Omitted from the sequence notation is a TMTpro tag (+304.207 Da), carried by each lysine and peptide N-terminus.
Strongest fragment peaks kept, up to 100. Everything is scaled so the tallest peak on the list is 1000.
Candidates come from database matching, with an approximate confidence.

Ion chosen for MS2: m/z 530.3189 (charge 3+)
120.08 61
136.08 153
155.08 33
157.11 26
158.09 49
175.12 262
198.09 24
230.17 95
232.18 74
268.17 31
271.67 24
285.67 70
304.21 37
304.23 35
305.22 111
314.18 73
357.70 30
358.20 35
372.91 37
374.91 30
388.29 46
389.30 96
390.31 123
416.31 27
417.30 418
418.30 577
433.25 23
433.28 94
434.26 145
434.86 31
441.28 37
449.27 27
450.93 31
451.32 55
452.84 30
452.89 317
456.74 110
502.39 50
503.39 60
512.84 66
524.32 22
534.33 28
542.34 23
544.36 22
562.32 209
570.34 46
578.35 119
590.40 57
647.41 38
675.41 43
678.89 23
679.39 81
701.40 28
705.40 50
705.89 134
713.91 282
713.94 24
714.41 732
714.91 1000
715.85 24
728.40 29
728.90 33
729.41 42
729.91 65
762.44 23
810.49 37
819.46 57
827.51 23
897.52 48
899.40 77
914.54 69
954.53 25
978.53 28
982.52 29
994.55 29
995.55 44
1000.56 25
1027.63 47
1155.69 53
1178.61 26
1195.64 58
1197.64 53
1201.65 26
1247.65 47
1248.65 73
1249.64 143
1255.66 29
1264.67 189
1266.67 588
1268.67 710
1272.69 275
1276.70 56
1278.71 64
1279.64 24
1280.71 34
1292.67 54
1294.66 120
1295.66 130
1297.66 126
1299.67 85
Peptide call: EQLSGYKR
How sure: near certain
Molecular formula: C58[13C]14H119N15[15N]4O20; Precursor mass error: +7.5 ppm; Intensity explained: 17%; Cleavages seen: 7 of 7; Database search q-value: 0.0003; From protein: Serine/threonine-protein kinase TAO2 (Taok2, Q6ZQ29); Location: 497-504
Peak annotations:
ion	m/z
imm(Y)	136.08
y1-H2O	157.11
y1-NH3	158.09
y1	175.12
y2²⁺	304.21
tag ion	305.22
b1	434.26
y5-NH3²⁺	449.27
precursor-H2O³⁺	524.32
a2	534.33
b2	562.32
y7²⁺	578.35
y2-NH3	590.40
a3	647.41
b3	675.41
b4	762.44
y4-NH3	810.49
b5	819.46
y4	827.51
y5-NH3	897.52
y5	914.54
a6	954.53
b6	982.52
y6	1027.63
y7	1155.69

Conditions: Taxon: Mus musculus. Sample conditions: run type: fraction series; material: hippocampus; fraction: 1. For digestion, trypsin was used. Instrument: Orbitrap Exploris 480, HCD.